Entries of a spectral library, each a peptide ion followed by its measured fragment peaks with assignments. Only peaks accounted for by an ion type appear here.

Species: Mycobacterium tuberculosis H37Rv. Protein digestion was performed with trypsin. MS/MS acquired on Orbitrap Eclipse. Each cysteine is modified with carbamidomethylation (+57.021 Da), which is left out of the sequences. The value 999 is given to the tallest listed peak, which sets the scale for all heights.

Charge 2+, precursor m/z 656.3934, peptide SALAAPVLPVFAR
1) 120.080 = 30 (imm F)
2) 131.081 = 22 (a2)
3) 159.076 = 34 (b2)
4) 169.133 = 27 (internal-PV-CO)
5) 175.119 = 37 (y1)
6) 197.128 = 38 (internal-PV)
7) 211.143 = 20 (internal-LP)
8) 254.150 = 20 (b3-H2O)
9) 268.165 = 12 (internal-APV)
10) 272.160 = 136 (b3)
11) 310.213 = 23 (internal-PVL)
12) 315.203 = 30 (a4)
13) 325.187 = 65 (b4-H2O)
14) 343.198 = 135 (b4)
15) 386.241 = 52 (a5)
16) 396.225 = 33 (b5-H2O)
17) 414.236 = 50 (b5)
18) 449.780 = 53 (y8²⁺)
19) 572.320 = 20 (y5-NH3)
20) 589.347 = 131 (y5)
21) 702.431 = 57 (y6)
22) 801.501 = 33 (y7)
23) 881.529 = 13 (y8-NH3)
24) 898.553 = 999 (y8)
25) 969.590 = 188 (y9)
26) 1040.627 = 127 (y10)
Confidence: 99%

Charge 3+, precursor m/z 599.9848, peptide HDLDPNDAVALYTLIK
1) 110.071 = 80 (imm H)
2) 136.075 = 102 (imm Y)
3) 143.118 = 111 (internal-AV-CO)
4) 147.112 = 99 (y1)
5) 171.113 = 79 (internal-AV)
6) 212.103 = 95 (internal-PN)
7) 253.093 = 124 (b2)
8) 260.197 = 142 (y2)
9) 327.131 = 247 (internal-DPN)
10) 338.183 = 306 (a3)
11) 346.656 = 78 (b6²⁺)
12) 360.194 = 170 (internal-LYT-H2O)
13) 366.177 = 84 (b3)
14) 373.282 = 108 (y3)
15) 378.203 = 87 (internal-LYT)
16) 395.656 = 109 (b7-NH3²⁺)
17) 404.168 = 449 (b7²⁺)
18) 439.685 = 108 (b8²⁺)
19) 449.239 = 92 (internal-ALYT)
20) 474.330 = 141 (y4)
21) 481.205 = 999 (b4)
22) 578.260 = 124 (b5)
23) 637.393 = 371 (y5)
24) 692.300 = 133 (b6)
25) 750.478 = 339 (y6)
26) 807.330 = 553 (b7)
27) 821.516 = 930 (y7)
28) 861.337 = 163 (b8-NH3)
29) 878.366 = 719 (b8)
30) 920.583 = 293 (y8)
31) 977.431 = 101 (b9)
Confidence: 99%

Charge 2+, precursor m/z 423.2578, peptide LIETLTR
1) 158.093 = 100 (y1-NH3)
2) 175.119 = 571 (y1)
3) 199.181 = 620 (a2)
4) 227.175 = 73 (b2)
5) 259.141 = 123 (y2-NH3)
6) 276.167 = 69 (y2)
7) 372.225 = 54 (y3-NH3)
8) 389.251 = 69 (y3)
9) 490.299 = 270 (y4)
10) 601.334 = 160 (y5-H2O)
11) 619.342 = 999 (y5)
12) 732.425 = 176 (y6)
Confidence: 99%

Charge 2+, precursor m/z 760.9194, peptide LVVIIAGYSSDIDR
1) 136.076 = 74 (imm Y)
2) 157.133 = 50 (internal-IA-CO)
3) 175.119 = 234 (y1)
4) 185.130 = 41 (internal-IA)
5) 185.165 = 494 (a2)
6) 199.181 = 65 (internal-II-CO)
7) 213.160 = 628 (b2)
8) 227.176 = 65 (internal-II)
9) 242.151 = 53 (internal-IAG)
10) 312.229 = 570 (b3)
11) 326.245 = 149 (internal-VII)
12) 397.281 = 78 (internal-VIIA)
13) 403.231 = 128 (y3)
14) 425.313 = 277 (b4)
15) 538.400 = 42 (b5)
16) 605.290 = 99 (y5)
17) 692.322 = 195 (y6)
18) 855.388 = 164 (y7)
19) 912.406 = 886 (y8)
20) 965.442 = 51 (y9-H2O)
21) 983.443 = 999 (y9)
22) 1096.526 = 716 (y10)
23) 1118.619 = 77 (b11)
24) 1209.610 = 333 (y11)
Confidence: 99%

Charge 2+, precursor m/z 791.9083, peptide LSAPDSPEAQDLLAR
1) 173.127 = 46 (a2)
2) 175.118 = 76 (y1)
3) 183.112 = 171 (b2-H2O)
4) 185.091 = 53 (internal-SP)
5) 201.122 = 45 (b2)
6) 213.086 = 205 (internal-PD)
7) 246.154 = 80 (y2)
8) 254.149 = 109 (b3-H2O)
9) 282.108 = 43 (internal-PDS-H2O)
10) 284.123 = 63 (internal-APD)
11) 300.118 = 239 (internal-PDS)
12) 359.239 = 55 (y3)
13) 371.155 = 52 (internal-SAPD)
14) 472.325 = 105 (y4)
15) 506.774 = 154 (y9²⁺)
16) 526.211 = 35 (internal-PDSPE)
17) 541.286 = 76 (y10-H2O²⁺)
18) 550.290 = 134 (y10²⁺)
19) 587.350 = 97 (y5)
20) 597.250 = 31 (internal-PDSPEA)
21) 647.325 = 127 (y12-H2O²⁺)
22) 656.331 = 659 (y12²⁺)
23) 682.846 = 42 (y13-H2O²⁺)
24) 691.848 = 222 (y13²⁺)
25) 715.410 = 124 (y6)
26) 786.447 = 219 (y7)
27) 915.489 = 107 (y8)
28) 1012.542 = 999 (y9)
29) 1099.576 = 359 (y10)
30) 1214.602 = 221 (y11)
31) 1311.655 = 336 (y12)
Confidence: 99%